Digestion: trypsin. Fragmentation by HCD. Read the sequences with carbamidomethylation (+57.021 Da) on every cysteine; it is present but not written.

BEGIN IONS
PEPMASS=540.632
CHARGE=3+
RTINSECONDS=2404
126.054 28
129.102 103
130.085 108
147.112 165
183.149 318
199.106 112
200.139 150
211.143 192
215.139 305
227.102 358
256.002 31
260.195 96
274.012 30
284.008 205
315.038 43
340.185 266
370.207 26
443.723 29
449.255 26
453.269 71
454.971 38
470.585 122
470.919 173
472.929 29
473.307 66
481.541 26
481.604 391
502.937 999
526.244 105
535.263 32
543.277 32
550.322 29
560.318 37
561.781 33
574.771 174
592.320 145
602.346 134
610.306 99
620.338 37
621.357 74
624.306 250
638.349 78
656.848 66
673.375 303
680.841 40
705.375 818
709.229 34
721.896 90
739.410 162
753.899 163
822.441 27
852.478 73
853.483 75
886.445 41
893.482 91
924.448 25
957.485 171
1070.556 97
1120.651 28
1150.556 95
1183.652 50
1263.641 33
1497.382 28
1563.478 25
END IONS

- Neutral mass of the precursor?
  Computed: 1618.874 Da. Method: (m/z − 1.00728) × 3.

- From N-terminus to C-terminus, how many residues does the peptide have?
  The peptide has 14 residues.

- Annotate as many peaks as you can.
  m/z 147.112: y1 +K
m/z 260.195: y2 +L
m/z 473.307: y4 +NV
m/z 602.346: y5 +E
m/z 739.410: y6 +H
m/z 370.207: y6(2+)
m/z 886.445: y7 +M[+15.9949]
m/z 443.723: y7(2+)
m/z 957.485: y8 +A
m/z 1070.556: y9 +L
m/z 1183.652: y10 +I
m/z 592.320: y10(2+)
m/z 656.848: y11(2+) +E
m/z 705.375: y12(2+) +P
m/z 470.585: y12(3+)
m/z 753.899: y13(2+) +P
m/z 502.937: y13(3+)
m/z 211.143: b2 +IP
m/z 550.322: b5 +PEI
m/z 680.841: b12(2+)
m/z 129.102: y1-18
m/z 130.085: y1-17
m/z 822.441: y7-64
m/z 893.482: y8-64
m/z 673.375: y12-64(2+)
m/z 183.149: a2
m/z 340.185: internal PEI
m/z 453.269: internal PEIL
m/z 621.357: internal PPEILA
m/z 470.919: y12(3+) M+1

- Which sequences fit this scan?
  {"IPPEILAM[+15.9949]HENVLK": "99%"}